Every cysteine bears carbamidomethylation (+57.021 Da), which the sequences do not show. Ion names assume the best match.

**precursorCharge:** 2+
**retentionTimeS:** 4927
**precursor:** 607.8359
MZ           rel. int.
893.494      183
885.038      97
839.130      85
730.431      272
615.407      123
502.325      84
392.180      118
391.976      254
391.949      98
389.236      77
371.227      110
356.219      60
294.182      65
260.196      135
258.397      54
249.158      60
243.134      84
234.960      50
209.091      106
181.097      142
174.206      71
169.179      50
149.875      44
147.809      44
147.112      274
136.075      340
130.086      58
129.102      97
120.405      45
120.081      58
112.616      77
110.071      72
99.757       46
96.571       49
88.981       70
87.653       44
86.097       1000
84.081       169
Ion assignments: 147.112 -> y1 | 260.196 -> y2 | 389.236 -> y3 | 502.325 -> y4 | 615.407 -> y5 | 730.431 -> y6 | 893.494 -> y7 | 209.091 -> b2 | 129.102 -> y1-H2O | 130.086 -> y1-NH3 | 371.227 -> y3-H2O | 181.097 -> a2 | 294.182 -> a3 | 243.134 -> int IE | 356.219 -> int IIE | 392.180 -> int IYD | 84.081 -> immonium K-NH3 | 86.097 -> immonium L/I | 136.075 -> immonium Y
Best candidate: [-17.0265]-QPIYDIIEIK (prob. 0.99)
Mods: cyclisation to pyroglutamate on the N-terminus; Calculated monoisotopic mass: 1213.6594 Da; Mass error: -1.8 ppm; Backbone bonds with an ion: 8 of 9; Observed mass: 1213.657 Da

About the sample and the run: Sample: Schistosoma mansoni. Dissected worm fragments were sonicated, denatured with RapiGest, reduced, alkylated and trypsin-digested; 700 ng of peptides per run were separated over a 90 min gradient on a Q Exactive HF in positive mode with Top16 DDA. Sample details: material: esophageal fragment of adult worm; time: adult, 45 days after mouse infection. Peptides were generated by digestion with trypsin. Spectrometer: Q Exactive HF.